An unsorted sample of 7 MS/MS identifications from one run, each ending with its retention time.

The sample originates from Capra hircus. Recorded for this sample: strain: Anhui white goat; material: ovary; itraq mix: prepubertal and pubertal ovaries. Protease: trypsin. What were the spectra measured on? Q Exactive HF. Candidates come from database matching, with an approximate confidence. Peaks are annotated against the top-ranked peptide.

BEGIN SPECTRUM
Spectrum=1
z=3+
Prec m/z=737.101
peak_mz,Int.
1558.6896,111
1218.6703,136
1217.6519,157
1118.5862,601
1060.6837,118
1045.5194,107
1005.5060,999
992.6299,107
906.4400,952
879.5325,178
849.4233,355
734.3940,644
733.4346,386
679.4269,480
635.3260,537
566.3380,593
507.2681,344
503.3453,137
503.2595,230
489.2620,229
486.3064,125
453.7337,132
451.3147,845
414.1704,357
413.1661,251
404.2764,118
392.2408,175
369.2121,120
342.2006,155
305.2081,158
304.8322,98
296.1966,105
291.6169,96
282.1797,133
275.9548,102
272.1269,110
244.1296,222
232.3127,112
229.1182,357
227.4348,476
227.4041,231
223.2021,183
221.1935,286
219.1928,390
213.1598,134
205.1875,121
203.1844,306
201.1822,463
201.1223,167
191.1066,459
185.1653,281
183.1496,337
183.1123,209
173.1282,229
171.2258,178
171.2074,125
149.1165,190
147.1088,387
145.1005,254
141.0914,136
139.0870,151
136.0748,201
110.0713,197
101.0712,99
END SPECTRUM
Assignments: imm(Q) = 101.0712 | internal LS-CO = 173.1282 | internal LS-H2O = 183.1123 | internal VL-CO = 185.1653 | internal LS = 201.1223 | internal VL = 213.1598 | internal LD = 229.1182 | intact tag = 305.2081 | internal LLD = 342.2006 | b1 = 392.2408 | y1 = 451.3147 | b2-H2O = 489.2620 | b2 = 507.2681 | y2 = 566.3380 | b3 = 635.3260 | y3 = 679.4269 | b4 = 734.3940 | b5 = 849.4233 | y5 = 879.5325 | b6 = 906.4400 | y6 = 992.6299 | b7 = 1005.5060 | b8 = 1118.5862 | b9 = 1217.6519
Assignment: (itraq8)-SDQVN(deam)GVLVLSLLDK(itraq8), 0.99
RT: 57.8 min

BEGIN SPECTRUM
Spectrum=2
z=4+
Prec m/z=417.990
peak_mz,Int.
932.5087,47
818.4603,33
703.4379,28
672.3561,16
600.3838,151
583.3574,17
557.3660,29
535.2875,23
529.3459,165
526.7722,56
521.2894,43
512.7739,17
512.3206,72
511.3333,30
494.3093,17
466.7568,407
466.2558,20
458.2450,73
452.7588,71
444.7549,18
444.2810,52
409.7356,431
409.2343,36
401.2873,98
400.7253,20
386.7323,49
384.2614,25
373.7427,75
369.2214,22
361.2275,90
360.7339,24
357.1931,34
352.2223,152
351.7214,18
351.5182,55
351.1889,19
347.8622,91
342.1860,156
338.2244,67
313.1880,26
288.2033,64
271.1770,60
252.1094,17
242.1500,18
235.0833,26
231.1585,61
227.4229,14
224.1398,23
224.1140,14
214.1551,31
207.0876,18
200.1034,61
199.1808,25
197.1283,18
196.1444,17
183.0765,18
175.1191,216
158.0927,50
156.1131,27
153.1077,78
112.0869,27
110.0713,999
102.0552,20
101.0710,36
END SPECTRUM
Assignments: imm(Q) = 101.0710 | imm(E) = 102.0552 | imm(H) = 110.0713 | imm(R-NH3) = 112.0869 | y1-NH3 = 158.0927 | y1 = 175.1191 | internal AQ = 200.1034 | internal QL-CO = 214.1551 | internal NH-CO = 224.1140 | b1++ = 231.1585 | internal QL = 242.1500 | internal NH = 252.1094 | y2-NH3 = 271.1770 | y2 = 288.2033 | internal AQL = 313.1880 | b3++ = 352.2223 | b6+++ = 357.1931 | y6++ = 369.2214 | y3-NH3 = 384.2614 | b4-H2O++ = 400.7253 | y3 = 401.2873 | b4++ = 409.7356 | b5-NH3++ = 458.2450 | b5++ = 466.7568 | y4-H2O = 511.3333 | y4-NH3 = 512.3206 | b6-NH3++ = 526.7722 | y4 = 529.3459 | b6++ = 535.2875 | b2-NH3 = 557.3660 | y5-NH3 = 583.3574 | y5 = 600.3838 | b3 = 703.4379 | b4 = 818.4603 | b5 = 932.5087
Assignment: (itraq8)-RLEN(deam)NHAQLLR, 0.95
RT: 28.1 min

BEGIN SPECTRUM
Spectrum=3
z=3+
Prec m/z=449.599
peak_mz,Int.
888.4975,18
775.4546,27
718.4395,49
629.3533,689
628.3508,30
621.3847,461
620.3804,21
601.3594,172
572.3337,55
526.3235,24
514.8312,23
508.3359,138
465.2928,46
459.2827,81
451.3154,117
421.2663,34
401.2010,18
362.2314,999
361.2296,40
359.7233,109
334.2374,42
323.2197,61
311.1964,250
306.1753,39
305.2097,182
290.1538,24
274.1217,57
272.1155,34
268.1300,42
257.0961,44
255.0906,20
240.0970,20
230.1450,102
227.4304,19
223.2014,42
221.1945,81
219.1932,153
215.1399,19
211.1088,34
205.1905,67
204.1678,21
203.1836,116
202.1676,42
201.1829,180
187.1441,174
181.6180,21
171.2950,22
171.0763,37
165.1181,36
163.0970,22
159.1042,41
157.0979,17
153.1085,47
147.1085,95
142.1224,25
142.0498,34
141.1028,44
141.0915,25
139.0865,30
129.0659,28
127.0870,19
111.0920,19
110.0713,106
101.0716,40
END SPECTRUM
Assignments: internal P(ox)G = 171.0763 | internal PP(ox) = 211.1088 | internal PP(ox)G = 268.1300 | intact tag = 305.2097 | y3++ = 311.1964 | a1 = 334.2374 | y4++ = 359.7233 | b1 = 362.2314 | y1 = 451.3154 | b2 = 459.2827 | y2 = 508.3359 | b3 = 572.3337 | a4 = 601.3594 | y3 = 621.3847 | b4 = 629.3533 | y4 = 718.4395 | y5 = 775.4546 | y6 = 888.4975
Assignment: (itraq8)-GPP(ox)GPP(ox)GK(itraq8), 0.90
RT: 20.5 min

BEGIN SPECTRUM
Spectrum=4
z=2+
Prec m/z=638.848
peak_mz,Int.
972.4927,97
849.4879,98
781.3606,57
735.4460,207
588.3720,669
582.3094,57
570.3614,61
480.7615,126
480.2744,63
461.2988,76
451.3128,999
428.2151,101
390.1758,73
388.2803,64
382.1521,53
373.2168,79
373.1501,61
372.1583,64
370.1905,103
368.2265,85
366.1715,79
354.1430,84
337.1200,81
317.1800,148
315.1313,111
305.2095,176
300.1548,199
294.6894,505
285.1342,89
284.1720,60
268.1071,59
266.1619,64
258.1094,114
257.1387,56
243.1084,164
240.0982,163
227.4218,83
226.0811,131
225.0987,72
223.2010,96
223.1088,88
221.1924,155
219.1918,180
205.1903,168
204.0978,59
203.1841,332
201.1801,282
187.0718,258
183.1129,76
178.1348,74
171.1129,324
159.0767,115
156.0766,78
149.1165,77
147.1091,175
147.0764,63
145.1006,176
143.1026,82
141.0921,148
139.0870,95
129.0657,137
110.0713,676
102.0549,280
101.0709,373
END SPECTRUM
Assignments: imm(Q) = 101.0709 | imm(E) = 102.0549 | imm(H) = 110.0713 | b2 = 171.1129 | b3 = 300.1548 | internal GEQ = 315.1313 | internal QNF = 390.1758 | b4 = 428.2151 | y5-NH3++ = 480.7615 | y7++ = 582.3094 | y2 = 588.3720 | y3 = 735.4460 | y4 = 849.4879
Assignment: LGEQNFHK(itraq8), 0.99
RT: 24.4 min

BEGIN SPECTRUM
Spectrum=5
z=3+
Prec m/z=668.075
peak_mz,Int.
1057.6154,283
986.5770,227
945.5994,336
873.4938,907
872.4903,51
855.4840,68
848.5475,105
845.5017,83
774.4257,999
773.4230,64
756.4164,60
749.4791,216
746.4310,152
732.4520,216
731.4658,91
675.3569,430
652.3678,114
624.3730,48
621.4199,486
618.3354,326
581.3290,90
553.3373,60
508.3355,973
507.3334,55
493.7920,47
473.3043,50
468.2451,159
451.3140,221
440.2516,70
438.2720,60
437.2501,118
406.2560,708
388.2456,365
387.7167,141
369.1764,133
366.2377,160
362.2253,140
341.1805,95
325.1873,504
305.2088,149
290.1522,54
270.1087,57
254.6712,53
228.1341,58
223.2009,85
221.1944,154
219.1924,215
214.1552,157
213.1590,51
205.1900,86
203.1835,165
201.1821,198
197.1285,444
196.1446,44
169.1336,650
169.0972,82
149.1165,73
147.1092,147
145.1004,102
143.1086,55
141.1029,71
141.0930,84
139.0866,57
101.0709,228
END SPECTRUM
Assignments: imm(Q) = 101.0709 | internal AP-CO = 141.1029 | internal AP = 169.0972 | internal PV-CO = 169.1336 | internal PV = 197.1285 | internal VL = 213.1590 | internal VQ = 228.1341 | y2++ = 254.6712 | internal PN(deam)G = 270.1087 | intact tag = 305.2088 | internal PVQ = 325.1873 | internal PN(deam)GV = 369.1764 | b1 = 406.2560 | internal PVQL = 438.2720 | y1 = 451.3140 | internal PN(deam)GVV = 468.2451 | y6++ = 473.3043 | y2 = 508.3355 | internal PN(deam)GVVL = 581.3290 | b3 = 618.3354 | y3 = 621.4199 | b4 = 675.3569 | y4-H2O = 731.4658 | y4-NH3 = 732.4520 | a5 = 746.4310 | y4 = 749.4791 | b5-H2O = 756.4164 | b5 = 774.4257 | a6 = 845.5017 | y5 = 848.5475 | b6-H2O = 855.4840 | b6 = 873.4938 | y6 = 945.5994 | b7 = 986.5770 | b8 = 1057.6154
Assignment: (itraq8)-TPN(deam)GVVLAPVQLGK(itraq8), 0.98
RT: 45.9 min

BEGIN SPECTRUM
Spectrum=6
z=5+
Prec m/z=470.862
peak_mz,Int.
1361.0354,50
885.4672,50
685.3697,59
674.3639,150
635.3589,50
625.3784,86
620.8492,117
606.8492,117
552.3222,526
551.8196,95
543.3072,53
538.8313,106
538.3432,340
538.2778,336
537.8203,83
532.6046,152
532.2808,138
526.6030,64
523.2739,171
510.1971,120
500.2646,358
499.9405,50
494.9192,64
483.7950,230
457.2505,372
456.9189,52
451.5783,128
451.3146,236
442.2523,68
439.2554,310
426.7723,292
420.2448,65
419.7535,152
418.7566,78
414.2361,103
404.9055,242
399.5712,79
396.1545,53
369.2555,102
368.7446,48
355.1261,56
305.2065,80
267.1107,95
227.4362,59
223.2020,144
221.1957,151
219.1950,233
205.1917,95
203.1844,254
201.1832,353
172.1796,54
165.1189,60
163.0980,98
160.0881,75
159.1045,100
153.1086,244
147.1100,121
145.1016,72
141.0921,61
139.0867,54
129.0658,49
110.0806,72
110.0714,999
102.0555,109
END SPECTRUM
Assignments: imm(E) = 102.0555 | imm(H) = 110.0714 | b1++ = 369.2555 | b5+++ = 414.2361 | b2++ = 426.7723 | y1 = 451.3146 | b6+++ = 457.2505 | b3++ = 483.7950 | b7+++ = 500.2646 | b8+++ = 538.2778 | y2 = 538.3432 | b4++ = 552.3222 | b5++ = 620.8492 | y3 = 625.3784 | b6++ = 685.3697
Assignment: (itraq8)-K(itraq8)N(deam)NHHEENISSK(itraq8), 0.90; or (itraq8)-K(itraq8)NN(deam)HHEENISSK(itraq8), 0.05
Same sequence; the site is what is uncertain.
RT: 18.8 min

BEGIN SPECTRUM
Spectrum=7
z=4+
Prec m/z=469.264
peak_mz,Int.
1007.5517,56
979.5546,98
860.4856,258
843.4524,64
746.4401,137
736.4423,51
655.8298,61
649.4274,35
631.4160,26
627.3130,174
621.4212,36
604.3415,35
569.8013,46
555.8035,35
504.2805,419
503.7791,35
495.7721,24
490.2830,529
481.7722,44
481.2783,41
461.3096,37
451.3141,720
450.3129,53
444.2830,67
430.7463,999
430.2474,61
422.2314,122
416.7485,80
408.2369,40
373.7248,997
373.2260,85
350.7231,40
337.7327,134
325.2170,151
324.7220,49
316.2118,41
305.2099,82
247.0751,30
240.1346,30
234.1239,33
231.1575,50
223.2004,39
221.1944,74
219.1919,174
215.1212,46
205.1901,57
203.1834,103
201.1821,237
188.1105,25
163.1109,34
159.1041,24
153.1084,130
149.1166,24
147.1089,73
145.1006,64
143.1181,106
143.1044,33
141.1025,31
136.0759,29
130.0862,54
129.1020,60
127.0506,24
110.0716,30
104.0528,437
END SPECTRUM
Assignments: imm(M) = 104.0528 | b1++ = 231.1575 | internal MD = 247.0751 | intact tag = 305.2099 | b3++ = 316.2118 | b4++ = 373.7248 | b5-NH3++ = 422.2314 | b5++ = 430.7463 | y1 = 451.3141 | b1 = 461.3096 | b6++ = 504.2805 | b7++ = 569.8013 | y3 = 621.4212 | b8++ = 627.3130 | b3 = 631.4160 | b9++ = 655.8298 | y4 = 736.4423 | b4 = 746.4401 | b5-NH3 = 843.4524 | b5 = 860.4856 | a6 = 979.5546 | b6 = 1007.5517
Assignment: (itraq8)-RIGN(deam)NFMDGLK(itraq8), 0.98
RT: 40.5 min